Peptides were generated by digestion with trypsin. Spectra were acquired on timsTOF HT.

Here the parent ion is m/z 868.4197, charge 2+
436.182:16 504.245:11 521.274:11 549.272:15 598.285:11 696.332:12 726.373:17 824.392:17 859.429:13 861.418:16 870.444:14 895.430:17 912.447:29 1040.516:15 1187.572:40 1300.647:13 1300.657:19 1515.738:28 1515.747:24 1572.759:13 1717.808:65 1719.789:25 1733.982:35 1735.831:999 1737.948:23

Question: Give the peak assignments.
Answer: 598.285 -> y5, 726.373 -> y6 +K, 912.447 -> y8 +AD, 1040.516 -> y9 +Q, 1187.572 -> y10 +F, 1300.657 -> y11 +L, 1515.747 -> y13 +SQ, 1572.759 -> y14 +G, 436.182 -> b4, 549.272 -> b5 +L, 696.332 -> b6 +F, 824.392 -> b7 +Q, 895.430 -> b8 +A, 521.274 -> a5, 859.429 -> prec-H2O^2, 1735.831 -> prec

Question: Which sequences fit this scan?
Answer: YGSQLFQADKSNSYK
Assignment confidence: 99%